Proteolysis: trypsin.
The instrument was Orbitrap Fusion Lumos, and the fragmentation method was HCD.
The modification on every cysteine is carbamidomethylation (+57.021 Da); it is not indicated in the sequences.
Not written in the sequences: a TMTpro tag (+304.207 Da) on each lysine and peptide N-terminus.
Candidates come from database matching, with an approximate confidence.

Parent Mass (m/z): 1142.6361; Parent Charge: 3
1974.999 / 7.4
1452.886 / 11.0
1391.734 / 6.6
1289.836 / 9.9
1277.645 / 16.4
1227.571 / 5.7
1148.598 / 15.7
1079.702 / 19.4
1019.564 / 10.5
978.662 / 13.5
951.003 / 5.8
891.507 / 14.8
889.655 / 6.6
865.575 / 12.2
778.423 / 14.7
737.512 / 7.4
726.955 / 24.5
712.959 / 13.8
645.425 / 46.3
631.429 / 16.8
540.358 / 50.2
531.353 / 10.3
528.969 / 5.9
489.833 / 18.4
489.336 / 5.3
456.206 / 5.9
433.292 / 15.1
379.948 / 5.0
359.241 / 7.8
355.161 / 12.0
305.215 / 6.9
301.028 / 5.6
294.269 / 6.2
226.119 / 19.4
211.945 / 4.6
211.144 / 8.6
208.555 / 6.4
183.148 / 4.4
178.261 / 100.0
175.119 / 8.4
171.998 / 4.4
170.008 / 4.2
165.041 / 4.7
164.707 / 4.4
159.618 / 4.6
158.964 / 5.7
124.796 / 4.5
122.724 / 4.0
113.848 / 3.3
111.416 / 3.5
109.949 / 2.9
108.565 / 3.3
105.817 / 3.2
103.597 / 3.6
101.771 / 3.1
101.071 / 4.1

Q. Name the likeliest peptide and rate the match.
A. KQLTPLYPQETQLEEQLYQQALR [secure]

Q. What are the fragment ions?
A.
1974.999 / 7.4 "unassigned"
1452.886 / 11.0 "b(7)"
1391.734 / 6.6 "unassigned"
1289.836 / 9.9 "b(6)"
1277.645 / 16.4 "y(10)"
1227.571 / 5.7 "unassigned"
1148.598 / 15.7 "y(9)"
1079.702 / 19.4 "b(4)"
1019.564 / 10.5 "y(8)"
978.662 / 13.5 "b(3)"
951.003 / 5.8 "unassigned"
891.507 / 14.8 "y(7)"
889.655 / 6.6 "unassigned"
865.575 / 12.2 "b(2)"
778.423 / 14.7 "y(6)"
737.512 / 7.4 "b(1)"
726.955 / 24.5 "b(7)++"
712.959 / 13.8 "unassigned"
645.425 / 46.3 "b(6)++"
631.429 / 16.8 "unassigned"
540.358 / 50.2 "b(4)++"
531.353 / 10.3 "b(4)-H2O++"
528.969 / 5.9 "unassigned"
489.833 / 18.4 "b(3)++"
489.336 / 5.3 "unassigned"
456.206 / 5.9 "int PQET"
433.292 / 15.1 "b(2)++"
379.948 / 5.0 "unassigned"
359.241 / 7.8 "y(3)"
355.161 / 12.0 "int PQE"
305.215 / 6.9 "tag ion"
301.028 / 5.6 "unassigned"
294.269 / 6.2 "unassigned"
226.119 / 19.4 "int PQ"
211.945 / 4.6 "unassigned"
211.144 / 8.6 "int PL"
208.555 / 6.4 "unassigned"
183.148 / 4.4 "int PL-CO"
178.261 / 100.0 "unassigned"
175.119 / 8.4 "y(1)"
171.998 / 4.4 "unassigned"
170.008 / 4.2 "unassigned"
165.041 / 4.7 "unassigned"
164.707 / 4.4 "unassigned"
159.618 / 4.6 "unassigned"
158.964 / 5.7 "unassigned"
124.796 / 4.5 "unassigned"
122.724 / 4.0 "unassigned"
113.848 / 3.3 "unassigned"
111.416 / 3.5 "unassigned"
109.949 / 2.9 "unassigned"
108.565 / 3.3 "unassigned"
105.817 / 3.2 "unassigned"
103.597 / 3.6 "unassigned"
101.771 / 3.1 "unassigned"
101.071 / 4.1 "Imm-Q"